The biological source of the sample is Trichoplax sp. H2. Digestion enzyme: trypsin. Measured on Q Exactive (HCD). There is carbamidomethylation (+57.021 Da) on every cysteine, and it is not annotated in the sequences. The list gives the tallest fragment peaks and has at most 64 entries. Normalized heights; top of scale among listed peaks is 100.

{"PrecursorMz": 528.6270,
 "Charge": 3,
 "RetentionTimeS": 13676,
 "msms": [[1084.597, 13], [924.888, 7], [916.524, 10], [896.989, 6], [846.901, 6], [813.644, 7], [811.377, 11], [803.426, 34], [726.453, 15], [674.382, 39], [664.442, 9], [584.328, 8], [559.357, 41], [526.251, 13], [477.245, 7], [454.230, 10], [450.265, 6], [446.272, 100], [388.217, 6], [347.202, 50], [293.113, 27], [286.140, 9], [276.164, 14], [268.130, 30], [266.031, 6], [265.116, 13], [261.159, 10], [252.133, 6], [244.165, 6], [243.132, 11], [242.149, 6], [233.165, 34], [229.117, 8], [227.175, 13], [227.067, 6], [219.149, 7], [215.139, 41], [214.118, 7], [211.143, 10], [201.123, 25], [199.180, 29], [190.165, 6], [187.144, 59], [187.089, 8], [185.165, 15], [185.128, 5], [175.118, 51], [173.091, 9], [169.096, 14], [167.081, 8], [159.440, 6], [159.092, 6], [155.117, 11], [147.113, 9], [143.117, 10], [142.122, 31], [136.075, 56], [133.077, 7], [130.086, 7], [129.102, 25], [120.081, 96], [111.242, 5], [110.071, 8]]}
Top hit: ITPSTPALEDIVATR [99%]
Formula: C69H118N18O24 | Bonds covered: 9 of 14 | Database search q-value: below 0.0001 | Protein: SD-repeat containing protein B domain-containing protein (TRIADDRAFT_56039, B3RTT4) | Position in protein: 358-372
Ions assigned: 175.12: y1+ +R; 276.16: y2+ +T; 347.20: y3+ +A; 446.27: y4+ +V; 559.36: y5+ +I; 674.38: y6+ +D; 803.43: y7+ +E; 1084.60: y10+ +PAL; 215.14: b2+ +IT; 584.33: y11-H2O++; 187.14: a2+; 268.13: int. TPS-H2O; 286.14: int. TPS; 454.23: int. PSTPA; 526.25: int. PALED